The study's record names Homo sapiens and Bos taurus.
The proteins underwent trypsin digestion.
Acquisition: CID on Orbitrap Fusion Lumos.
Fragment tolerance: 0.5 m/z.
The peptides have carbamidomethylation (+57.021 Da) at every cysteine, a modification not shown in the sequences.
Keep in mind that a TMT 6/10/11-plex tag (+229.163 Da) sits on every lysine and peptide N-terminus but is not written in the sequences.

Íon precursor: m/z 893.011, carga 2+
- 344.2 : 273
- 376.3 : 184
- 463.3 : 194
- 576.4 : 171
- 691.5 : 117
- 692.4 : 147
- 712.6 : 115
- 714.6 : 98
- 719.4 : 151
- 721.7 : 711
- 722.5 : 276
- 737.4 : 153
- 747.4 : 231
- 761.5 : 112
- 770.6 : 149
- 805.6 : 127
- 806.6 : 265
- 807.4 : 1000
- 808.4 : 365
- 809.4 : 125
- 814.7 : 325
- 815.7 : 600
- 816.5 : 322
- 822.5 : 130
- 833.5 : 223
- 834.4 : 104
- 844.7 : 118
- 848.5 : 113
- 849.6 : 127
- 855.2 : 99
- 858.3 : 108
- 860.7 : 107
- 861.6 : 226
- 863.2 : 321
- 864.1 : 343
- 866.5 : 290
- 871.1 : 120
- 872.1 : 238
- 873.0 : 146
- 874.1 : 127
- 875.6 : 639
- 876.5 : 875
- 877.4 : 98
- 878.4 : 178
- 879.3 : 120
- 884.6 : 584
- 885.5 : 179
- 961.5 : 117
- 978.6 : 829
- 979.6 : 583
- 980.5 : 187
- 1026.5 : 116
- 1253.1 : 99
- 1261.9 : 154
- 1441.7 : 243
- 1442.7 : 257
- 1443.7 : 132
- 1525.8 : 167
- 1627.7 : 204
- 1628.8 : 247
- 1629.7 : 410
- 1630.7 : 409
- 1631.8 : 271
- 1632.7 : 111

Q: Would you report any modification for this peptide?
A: The answer is no.

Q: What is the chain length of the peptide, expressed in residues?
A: The peptide is 11 residues long.

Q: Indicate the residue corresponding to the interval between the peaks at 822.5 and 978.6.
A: The gap equals 156.1 and corresponds to arginine (R), which has a residue mass of 156.1.

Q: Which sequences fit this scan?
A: NPHNDRFVLSK
ID confidence: confident

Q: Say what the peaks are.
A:
y1 376.3
y2 463.3
y3 576.4
y5 822.5
y6 978.6
y10 1441.7
y10^2 721.7
b1 344.2
b4 692.4
b5 807.4
b5 iso1 808.4
y6 iso1 979.6
y10 iso1 1442.7

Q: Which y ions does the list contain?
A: y1, y2, y3, y5, y6 and y10.